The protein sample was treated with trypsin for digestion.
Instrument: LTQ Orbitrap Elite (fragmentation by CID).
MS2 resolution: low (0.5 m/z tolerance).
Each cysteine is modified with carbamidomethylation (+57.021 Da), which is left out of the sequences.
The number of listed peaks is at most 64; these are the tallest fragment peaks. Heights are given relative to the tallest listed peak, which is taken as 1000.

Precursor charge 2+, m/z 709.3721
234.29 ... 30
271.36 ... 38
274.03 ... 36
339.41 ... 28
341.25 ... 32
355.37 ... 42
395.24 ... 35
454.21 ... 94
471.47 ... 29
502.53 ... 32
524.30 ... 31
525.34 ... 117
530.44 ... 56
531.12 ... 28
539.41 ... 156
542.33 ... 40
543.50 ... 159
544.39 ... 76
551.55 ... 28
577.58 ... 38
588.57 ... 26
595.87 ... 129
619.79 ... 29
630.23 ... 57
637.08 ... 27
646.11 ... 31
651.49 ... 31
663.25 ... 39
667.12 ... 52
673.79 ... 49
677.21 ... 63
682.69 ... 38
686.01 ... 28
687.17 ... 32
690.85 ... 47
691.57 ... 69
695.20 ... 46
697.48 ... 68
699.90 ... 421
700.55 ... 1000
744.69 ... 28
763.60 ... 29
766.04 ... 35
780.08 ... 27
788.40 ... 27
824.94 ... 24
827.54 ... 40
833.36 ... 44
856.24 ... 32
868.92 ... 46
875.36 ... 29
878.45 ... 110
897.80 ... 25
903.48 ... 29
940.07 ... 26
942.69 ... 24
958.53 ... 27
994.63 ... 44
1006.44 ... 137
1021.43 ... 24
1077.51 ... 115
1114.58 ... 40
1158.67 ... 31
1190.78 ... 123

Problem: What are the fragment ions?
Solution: 341.25 = b3 | 395.24 = b4-NH3 | 502.53 = y4 | 539.41 = y9++ | 595.87 = y10++ | 700.55 = p-H2O++ | 878.45 = y7 | 1006.44 = y8 | 1077.51 = y9 | 1158.67 = b10 | 1190.78 = y10

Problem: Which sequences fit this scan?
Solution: QVLAQDCTIELK (confident)

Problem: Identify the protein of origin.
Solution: Phosvitin (A0A8K9UXD9), residues 1422 to 1433; number of other genes with the same peptide: 17.

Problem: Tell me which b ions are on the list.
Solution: b3 and b10.

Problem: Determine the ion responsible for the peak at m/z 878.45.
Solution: The signal at m/z 878.45 is annotated y7: the last 7 residues (DCTIELK), charge 1+.